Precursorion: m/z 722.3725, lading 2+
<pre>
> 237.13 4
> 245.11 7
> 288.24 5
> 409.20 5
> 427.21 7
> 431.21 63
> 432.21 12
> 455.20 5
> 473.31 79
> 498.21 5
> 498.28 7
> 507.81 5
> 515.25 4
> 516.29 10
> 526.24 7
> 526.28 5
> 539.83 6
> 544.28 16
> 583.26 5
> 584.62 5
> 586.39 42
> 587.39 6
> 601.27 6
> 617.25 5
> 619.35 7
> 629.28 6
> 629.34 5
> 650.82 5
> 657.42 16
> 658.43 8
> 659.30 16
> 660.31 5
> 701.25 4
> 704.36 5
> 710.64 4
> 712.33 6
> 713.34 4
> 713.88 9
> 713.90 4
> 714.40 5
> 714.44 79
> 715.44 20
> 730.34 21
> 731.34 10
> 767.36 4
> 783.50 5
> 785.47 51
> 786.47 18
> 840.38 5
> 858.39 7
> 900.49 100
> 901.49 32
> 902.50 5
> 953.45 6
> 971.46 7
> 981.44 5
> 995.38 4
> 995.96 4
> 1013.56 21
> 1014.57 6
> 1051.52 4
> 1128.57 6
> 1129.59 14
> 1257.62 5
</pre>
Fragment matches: b4 at 431.21, b4 M+1 at 432.21, y4-H2O at 455.20, y4 at 473.31, a5 at 516.29, b5-H2O at 526.24, b5 at 544.28, y5 at 586.39, y5 M+1 at 587.39, y12²⁺ at 629.34, y6 at 657.42, y6 M+1 at 658.43, b6 at 659.30, b6 M+1 at 660.31, b7-H2O at 712.33, y7 at 714.44, y7 M+1 at 715.44, b7 at 730.34, b7 M+1 at 731.34, y8 at 785.47, y8 M+1 at 786.47, b9-H2O at 840.38, b9 at 858.39, y9 at 900.49, y9 M+1 at 901.49, b10-H2O at 953.45, b10 at 971.46, y10 at 1013.56, y10 M+1 at 1014.57, y12 at 1257.62
Best match: SVEDIDAGAIGQRL
Conf.: 99%
Mods: none; Molecular formula: C60H102N18O23; Calculated monoisotopic mass: 1442.7365 Da; Precursor error: -4.2 ppm; Intensity explained: 79%; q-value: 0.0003; Cleavage: one end was not made by the enzyme; Stretches of unproven order: S1-V2, E3-D4, G11-L14

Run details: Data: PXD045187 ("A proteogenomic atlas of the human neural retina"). Species sampled: Homo sapiens. Sample details: material: neural retina; clinical group: healthy (no visual impairment). Digestion was done with chymotrypsin. Acquisition instrument: timsTOF Pro 2. Fragments were measured at unit resolution, so match them within 0.5 m/z.